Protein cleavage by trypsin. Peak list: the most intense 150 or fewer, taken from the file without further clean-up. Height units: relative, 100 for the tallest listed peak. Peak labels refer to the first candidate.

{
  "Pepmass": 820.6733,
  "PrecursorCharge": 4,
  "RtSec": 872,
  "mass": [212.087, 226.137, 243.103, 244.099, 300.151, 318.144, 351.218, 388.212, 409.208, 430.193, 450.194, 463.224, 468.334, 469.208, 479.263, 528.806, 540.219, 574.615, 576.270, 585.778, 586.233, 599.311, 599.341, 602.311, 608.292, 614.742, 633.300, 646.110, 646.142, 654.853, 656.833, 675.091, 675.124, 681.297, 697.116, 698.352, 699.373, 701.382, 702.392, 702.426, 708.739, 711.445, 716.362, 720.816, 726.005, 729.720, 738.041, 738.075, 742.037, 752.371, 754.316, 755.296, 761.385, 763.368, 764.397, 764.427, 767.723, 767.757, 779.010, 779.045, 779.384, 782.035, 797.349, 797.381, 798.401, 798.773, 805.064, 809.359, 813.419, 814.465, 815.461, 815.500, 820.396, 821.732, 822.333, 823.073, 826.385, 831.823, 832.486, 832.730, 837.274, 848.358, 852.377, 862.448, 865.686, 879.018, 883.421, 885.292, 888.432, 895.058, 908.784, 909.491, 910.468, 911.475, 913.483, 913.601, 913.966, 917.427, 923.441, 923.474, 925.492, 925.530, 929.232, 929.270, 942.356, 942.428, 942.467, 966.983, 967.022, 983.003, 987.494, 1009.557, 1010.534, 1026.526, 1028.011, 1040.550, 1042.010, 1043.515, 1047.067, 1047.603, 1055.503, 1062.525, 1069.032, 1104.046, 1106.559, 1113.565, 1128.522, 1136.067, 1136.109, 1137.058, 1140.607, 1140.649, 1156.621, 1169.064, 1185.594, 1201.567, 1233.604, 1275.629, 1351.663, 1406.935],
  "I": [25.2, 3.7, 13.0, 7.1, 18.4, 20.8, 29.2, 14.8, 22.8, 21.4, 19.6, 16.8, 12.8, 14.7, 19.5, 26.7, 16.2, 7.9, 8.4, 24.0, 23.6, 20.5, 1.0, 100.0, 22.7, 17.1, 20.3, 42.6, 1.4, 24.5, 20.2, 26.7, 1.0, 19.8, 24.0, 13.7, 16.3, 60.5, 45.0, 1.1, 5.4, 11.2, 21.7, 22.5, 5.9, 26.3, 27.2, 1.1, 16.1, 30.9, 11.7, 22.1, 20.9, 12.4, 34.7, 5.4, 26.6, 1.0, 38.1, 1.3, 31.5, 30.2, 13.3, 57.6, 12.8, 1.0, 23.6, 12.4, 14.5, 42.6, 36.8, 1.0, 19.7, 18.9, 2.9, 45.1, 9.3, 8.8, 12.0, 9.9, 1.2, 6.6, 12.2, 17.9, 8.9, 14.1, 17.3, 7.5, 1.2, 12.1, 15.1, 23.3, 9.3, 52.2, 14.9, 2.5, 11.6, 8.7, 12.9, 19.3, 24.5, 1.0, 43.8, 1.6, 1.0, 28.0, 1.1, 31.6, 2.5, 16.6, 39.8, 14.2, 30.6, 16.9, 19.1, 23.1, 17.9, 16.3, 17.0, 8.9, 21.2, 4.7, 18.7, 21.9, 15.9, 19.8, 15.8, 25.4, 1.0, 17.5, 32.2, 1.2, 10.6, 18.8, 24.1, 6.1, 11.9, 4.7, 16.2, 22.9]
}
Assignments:
y4	388.21
y6	602.31
y7	701.38
y8	814.47
y17²⁺	862.45
y22²⁺	1136.07
y23²⁺	1185.59
b4	479.26
b7	797.38
b8	910.47
b9	1009.56
b12²⁺	654.85
b18²⁺	983.00
b19²⁺	1026.53
b21³⁺	742.04
b23²⁺	1233.60
y9-NH3	925.49
y21-H2O²⁺	1062.53
b5-NH3	576.27
b7-H2O	779.38
b21-NH3²⁺	1104.05
int. LM[+15.9949]TT	463.22
y7 isotope	702.39
y8 isotope	815.46
Plausible peptides:
* VIHENFGIVEGLM[+15.9949]TTVHASTANQLVVDGPSK, probability 90%
Modifications: oxidation on M13; Elemental formula: C143H231N39O47S; Cleavages seen: 13 of 30; Precursor neutral mass: 3278.664 Da; Order not fixed by the main ion series: V1-E4, N5-G7, E10-L12, M13-T14, T15-A18, T20-A21, N22-Q23, V26-D27, G28-K31